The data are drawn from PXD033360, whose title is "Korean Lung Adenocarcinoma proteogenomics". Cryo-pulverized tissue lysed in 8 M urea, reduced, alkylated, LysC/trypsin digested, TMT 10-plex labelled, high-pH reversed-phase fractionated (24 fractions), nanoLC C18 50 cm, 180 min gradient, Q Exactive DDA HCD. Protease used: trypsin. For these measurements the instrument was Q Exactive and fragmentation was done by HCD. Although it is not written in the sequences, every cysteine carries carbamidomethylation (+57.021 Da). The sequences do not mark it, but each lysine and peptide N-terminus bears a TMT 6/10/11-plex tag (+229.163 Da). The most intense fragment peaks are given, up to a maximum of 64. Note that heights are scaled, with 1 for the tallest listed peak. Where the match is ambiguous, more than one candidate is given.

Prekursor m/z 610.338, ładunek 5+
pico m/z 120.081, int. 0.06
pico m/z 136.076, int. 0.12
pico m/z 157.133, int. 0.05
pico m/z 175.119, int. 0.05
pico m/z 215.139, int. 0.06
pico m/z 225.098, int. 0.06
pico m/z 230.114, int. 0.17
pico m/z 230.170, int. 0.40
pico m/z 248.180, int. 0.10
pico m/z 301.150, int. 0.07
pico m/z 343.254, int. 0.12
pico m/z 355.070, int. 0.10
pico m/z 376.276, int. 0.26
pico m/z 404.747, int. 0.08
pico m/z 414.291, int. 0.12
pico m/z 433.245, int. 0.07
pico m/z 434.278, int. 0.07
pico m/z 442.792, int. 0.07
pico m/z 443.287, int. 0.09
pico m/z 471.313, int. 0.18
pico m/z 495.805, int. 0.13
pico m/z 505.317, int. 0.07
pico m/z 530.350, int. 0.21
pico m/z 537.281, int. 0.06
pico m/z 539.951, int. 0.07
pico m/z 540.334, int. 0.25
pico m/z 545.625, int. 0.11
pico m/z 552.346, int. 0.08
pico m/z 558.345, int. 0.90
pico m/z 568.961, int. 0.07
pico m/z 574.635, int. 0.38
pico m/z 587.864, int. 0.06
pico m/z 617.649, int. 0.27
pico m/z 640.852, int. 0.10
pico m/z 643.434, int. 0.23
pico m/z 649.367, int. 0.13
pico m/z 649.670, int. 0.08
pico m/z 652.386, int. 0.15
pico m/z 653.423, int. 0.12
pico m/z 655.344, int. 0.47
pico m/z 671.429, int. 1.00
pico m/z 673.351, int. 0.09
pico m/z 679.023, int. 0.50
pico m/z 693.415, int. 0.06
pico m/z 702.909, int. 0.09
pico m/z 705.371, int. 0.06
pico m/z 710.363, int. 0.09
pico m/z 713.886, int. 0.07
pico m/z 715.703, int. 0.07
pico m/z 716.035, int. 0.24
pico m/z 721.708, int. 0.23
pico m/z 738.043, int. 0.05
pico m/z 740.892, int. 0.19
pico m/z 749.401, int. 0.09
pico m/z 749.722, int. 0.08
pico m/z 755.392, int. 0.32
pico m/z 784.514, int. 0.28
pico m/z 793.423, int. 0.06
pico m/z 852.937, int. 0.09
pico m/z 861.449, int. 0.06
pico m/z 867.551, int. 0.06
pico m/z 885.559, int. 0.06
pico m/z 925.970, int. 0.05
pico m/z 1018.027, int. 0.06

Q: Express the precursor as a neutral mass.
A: Take the m/z, subtract 1.00728, multiply what remains by 5, and you get 3046.654 Da.

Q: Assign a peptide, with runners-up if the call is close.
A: LAGSLLTQALESHAEGFRERFEK [0.99]

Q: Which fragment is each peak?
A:
120.081,immonium F
215.139,LT internal
225.098,SH internal
230.114,TQ internal
230.170,whole tag
301.150,TQA internal
343.254,b(1)
376.276,y(1)
404.747,y(4)++
414.291,b(2)
433.245,y(8)+++
471.313,b(3)
505.317,y(2)
530.350,a(4)
540.334,b(4)-H2O
545.625,y(11)+++
558.345,b(4)
574.635,y(12)+++
617.649,y(13)+++
640.852,y(8)-NH3++
643.434,a(5)
649.367,y(8)++
652.386,y(3)
653.423,b(5)-H2O
655.344,y(14)+++
671.429,b(5)
679.023,y(15)+++
705.371,y(9)-NH3++
713.886,y(9)++
721.708,y(16)+++
740.892,y(10)-NH3++
749.401,y(10)++
755.392,y(17)+++
784.514,b(6)
852.937,y(12)-NH3++
861.449,y(12)++
867.551,b(7)-H2O
885.559,b(7)
925.970,y(13)++
1018.027,y(15)++

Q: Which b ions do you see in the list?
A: b1, b2, b3, b4, b5, b6 and b7.

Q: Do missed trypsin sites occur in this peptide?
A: The enzyme failed to cut after R18 and R20, giving a count of 2.

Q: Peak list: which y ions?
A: y1, y2, y3, y4, y8, y9, y10, y11, y12, y13, y14, y15, y16 and y17.

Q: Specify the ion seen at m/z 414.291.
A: The signal at m/z 414.291 corresponds to b(2), namely the first 2 residues (LA), charge 1+.